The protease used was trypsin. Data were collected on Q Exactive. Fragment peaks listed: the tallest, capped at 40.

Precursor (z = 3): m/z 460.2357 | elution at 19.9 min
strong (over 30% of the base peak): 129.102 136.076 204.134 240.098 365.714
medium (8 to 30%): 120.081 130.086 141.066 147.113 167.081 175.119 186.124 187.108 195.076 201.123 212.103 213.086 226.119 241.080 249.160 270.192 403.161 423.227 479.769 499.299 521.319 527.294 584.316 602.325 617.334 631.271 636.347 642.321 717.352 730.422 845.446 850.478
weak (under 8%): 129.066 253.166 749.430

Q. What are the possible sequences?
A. QEYIDLRQEGK
Posterior probability: 0.99

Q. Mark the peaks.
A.
ion	m/z
y1	147.113
y2	204.134
y5	617.334
y6	730.422
y6++	365.714
y7	845.446
y7++	423.227
y8++	479.769
y1-H2O	129.102
y1-NH3	130.086
y2-H2O	186.124
y2-NH3	187.108
b2-H2O	240.098
b2-NH3	241.080
b3-H2O	403.161
b5-H2O	631.271
int. LR	270.192
int. LRQE	527.294
Y immonium	136.076